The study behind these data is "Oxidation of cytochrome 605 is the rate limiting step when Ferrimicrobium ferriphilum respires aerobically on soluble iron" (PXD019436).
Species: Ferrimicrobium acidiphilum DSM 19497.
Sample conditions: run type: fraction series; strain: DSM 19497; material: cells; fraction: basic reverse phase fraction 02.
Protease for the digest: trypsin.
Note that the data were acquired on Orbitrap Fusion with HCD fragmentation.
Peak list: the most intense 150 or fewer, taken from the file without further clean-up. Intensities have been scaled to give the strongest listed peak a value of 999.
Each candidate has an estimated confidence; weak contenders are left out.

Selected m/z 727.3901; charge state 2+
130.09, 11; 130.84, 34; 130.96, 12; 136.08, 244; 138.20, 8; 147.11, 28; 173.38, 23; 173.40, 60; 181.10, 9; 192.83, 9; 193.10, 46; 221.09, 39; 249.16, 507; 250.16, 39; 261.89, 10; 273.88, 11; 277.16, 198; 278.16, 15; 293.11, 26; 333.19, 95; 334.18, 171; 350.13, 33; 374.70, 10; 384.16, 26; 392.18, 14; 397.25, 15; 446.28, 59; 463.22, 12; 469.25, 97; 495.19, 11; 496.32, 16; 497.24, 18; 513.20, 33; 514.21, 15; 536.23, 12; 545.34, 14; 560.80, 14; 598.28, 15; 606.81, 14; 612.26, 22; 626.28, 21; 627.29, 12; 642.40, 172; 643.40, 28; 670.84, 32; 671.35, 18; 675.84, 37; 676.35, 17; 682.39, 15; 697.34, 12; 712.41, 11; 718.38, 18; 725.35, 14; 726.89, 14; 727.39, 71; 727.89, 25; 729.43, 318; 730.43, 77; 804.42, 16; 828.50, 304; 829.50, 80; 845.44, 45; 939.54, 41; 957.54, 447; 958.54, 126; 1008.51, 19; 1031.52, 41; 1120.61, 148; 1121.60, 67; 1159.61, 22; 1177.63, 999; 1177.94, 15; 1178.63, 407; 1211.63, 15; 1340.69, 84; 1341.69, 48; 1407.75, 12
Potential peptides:
#1 LYGYEVSPVLWK (prob. 0.99)
Monoisotopic mass: 1452.7653 Da
Precursor mass error: +0.2 ppm
Cleavages seen: 11 of 11
Protein: DNA topoisomerase 1 (topA, A0A0D8FUM1)
Residues: 158-169
Protein's organism: Ferrimicrobium acidiphilum
Neutral mass: 1452.766 Da
Assigned peaks:
1177.63: y_10
249.16: a_2
957.54: y_8
1178.63: y_10 iso1
729.43: y_6
828.50: y_7
136.08: imm. Y
277.16: b_2
642.40: y_5
334.18: b_3
1120.61: y_9
958.54: y_8 iso1
469.25: a_4
333.19: y_2
1340.69: y_11
829.50: y_7 iso1
730.43: y_6 iso1
727.39: p^2
1121.60: y_9 iso1
446.28: y_3
1341.69: y_11 iso1
193.10: int. YG-CO
939.54: y_8-H2O
250.16: a_2 iso1
221.09: int. YG
350.13: int. GYE
513.20: int. YGYE
670.84: y_11^2
643.40: y_5 iso1
147.11: y_1
384.16: int. YGY
293.11: int. YE
727.89: p^2 iso1
1159.61: y_10-H2O
626.28: b_5
1008.51: b_9
718.38: p-H2O^2
497.24: b_4
671.35: y_11^2 iso1
278.16: b_2 iso1
545.34: y_4
392.18: int. YEV
725.35: b_6
560.80: y_9^2
627.29: b_5 iso1
712.41: y_6-NH3
130.09: y_1-NH3